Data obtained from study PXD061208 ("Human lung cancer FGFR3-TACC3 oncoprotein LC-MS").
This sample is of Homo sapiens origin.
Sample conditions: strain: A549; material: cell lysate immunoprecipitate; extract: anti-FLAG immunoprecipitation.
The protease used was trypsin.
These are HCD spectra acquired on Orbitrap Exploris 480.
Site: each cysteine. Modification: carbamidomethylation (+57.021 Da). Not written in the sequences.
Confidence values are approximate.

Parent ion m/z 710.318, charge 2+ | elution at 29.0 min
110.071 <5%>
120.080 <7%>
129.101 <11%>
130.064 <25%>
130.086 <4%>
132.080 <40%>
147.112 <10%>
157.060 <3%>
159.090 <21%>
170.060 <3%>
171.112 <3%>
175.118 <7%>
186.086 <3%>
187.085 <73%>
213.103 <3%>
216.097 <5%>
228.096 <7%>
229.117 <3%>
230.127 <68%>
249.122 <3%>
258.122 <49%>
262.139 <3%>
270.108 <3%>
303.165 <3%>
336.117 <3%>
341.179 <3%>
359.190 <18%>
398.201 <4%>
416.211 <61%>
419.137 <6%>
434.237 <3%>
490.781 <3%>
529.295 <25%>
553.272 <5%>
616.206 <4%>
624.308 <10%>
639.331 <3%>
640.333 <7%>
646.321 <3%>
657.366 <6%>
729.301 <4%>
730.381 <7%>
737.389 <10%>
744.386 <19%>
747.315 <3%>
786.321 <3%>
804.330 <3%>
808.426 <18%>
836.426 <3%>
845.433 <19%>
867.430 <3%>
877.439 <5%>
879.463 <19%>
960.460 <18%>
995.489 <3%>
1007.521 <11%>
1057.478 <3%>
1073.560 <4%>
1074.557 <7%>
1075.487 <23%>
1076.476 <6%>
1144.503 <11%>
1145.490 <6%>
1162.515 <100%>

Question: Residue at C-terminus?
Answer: Lysine (K)

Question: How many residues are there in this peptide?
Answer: The peptide has 13 residues.

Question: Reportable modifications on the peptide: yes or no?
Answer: No.

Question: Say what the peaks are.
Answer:
129.101  y1-H2O
130.086  y1-NH3
147.112  y1
159.090  immonium W
171.112  int. LG
216.097  int. SQ
230.127  a2
258.122  b2
262.139  y2
270.108  int. GPD
341.179  y3-H2O
359.190  y3
398.201  y4-H2O
416.211  y4
419.137  int. SDDT
529.295  y5
640.333  y6-NH3
744.386  y7
845.433  y8
960.460  y9
1057.478  y10-H2O
1075.487  y10
1144.503  y11-H2O
1145.490  y11-NH3
1162.515  y11

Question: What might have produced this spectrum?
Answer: AWSDDTSQLGPDK
Certainty: confident

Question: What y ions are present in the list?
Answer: y1, y2, y3, y4, y5, y7, y8, y9, y10 and y11.

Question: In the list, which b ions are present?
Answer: b2.

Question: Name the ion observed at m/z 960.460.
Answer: m/z 960.460 = y9; the last 9 residues (DTSQLGPDK), charge 1+.

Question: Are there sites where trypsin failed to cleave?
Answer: No, none.